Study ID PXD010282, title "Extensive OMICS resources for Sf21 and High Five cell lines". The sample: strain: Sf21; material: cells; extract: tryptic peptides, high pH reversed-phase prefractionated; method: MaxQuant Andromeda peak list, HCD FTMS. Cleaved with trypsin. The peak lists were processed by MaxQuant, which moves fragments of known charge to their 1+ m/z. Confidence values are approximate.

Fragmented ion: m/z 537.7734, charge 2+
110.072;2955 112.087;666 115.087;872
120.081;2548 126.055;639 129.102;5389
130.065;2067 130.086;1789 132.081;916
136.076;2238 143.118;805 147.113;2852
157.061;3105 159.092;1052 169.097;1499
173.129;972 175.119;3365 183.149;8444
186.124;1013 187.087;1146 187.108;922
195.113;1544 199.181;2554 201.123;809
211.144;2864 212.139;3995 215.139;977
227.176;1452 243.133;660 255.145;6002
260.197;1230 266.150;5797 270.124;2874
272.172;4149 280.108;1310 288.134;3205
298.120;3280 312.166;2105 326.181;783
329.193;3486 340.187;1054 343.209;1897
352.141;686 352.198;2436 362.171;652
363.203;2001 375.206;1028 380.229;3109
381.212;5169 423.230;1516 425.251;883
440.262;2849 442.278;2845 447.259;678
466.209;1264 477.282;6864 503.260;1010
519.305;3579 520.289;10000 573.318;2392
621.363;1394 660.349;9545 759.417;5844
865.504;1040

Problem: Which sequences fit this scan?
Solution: EWVSMLGPR
Match confidence: 0.99
Runners-up: -

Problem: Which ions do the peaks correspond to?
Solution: 660.349 = y6 | 255.145 = y2-NH3 | 759.417 = y7 | 272.172 = y2 | 329.193 = y3 | 175.119 = y1 | 298.120 = b2-H2O | 288.134 = a2 | 442.278 = y4 | 573.318 = y5 | 312.166 = y3-NH3 | 159.092 = imm. W | 425.251 = y4-NH3 | 112.087 = imm. R-NH3

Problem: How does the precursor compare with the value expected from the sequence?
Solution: The error is -0.5 ppm relative to the theoretical m/z of 537.7737.